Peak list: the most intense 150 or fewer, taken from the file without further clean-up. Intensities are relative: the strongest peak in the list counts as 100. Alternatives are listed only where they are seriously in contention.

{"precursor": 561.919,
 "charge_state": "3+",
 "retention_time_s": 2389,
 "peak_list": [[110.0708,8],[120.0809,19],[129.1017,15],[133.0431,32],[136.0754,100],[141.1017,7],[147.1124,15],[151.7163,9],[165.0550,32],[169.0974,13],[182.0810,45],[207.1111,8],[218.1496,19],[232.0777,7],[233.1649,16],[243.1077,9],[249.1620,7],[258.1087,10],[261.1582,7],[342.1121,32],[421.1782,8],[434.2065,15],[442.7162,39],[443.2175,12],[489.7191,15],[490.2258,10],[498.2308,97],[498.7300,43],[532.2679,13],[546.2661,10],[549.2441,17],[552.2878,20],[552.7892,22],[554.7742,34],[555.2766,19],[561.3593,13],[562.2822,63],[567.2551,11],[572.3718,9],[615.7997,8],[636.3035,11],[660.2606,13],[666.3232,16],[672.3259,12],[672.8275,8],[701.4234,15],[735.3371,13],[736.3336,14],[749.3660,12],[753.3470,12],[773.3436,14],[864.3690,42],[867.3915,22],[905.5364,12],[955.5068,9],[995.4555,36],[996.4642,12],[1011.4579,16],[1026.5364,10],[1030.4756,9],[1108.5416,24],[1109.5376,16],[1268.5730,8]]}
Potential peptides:
#1 KDHADVSNQLYAC[Carbamidomethyl]Y | 99%
Elemental formula: C72H106N20O25S | Calculated monoisotopic mass: 1682.7359 Da | Bonds covered: 9 of 13 | Protein: V-type proton ATPase subunit B, brain isoform (Atp6v1b2, P62815) | Taxon: Rattus norvegicus | Neutral mass: 1682.735 Da
Annotated peaks: 110.0708 [immonium H] | 133.0431 [immonium C(cam)] | 136.0754 [immonium Y] | 182.0810 [y(1)+] | 243.1077 [internal NQ] | 342.1121 [y(2)+] | 434.2065 [b(8)++] | 489.7191 [b(9)-NH3++] | 498.2308 [b(9)++] | 498.7300 [b(9)++ isotope] | 546.2661 [b(10)-NH3++] | 549.2441 [b(5)-H2O+] | 554.7742 [b(10)++] | 555.2766 [b(10)++ isotope] | 567.2551 [b(5)+] | 636.3035 [b(11)++] | 666.3232 [b(6)+] | 735.3371 [b(7)-H2O+] | 736.3336 [b(7)-NH3+] | 753.3470 [b(7)+] | 867.3915 [b(8)+] | 995.4555 [b(9)+] | 996.4642 [b(9)+ isotope] | 1108.5416 [b(10)+] | 1109.5376 [b(10)+ isotope]

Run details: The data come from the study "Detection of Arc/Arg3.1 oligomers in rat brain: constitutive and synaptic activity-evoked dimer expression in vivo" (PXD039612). In terms of species, the sample is from Rattus norvegicus. Digestion was done with trypsin. Tandem mass spectra were obtained on Orbitrap Exploris 480 by means of HCD fragmentation.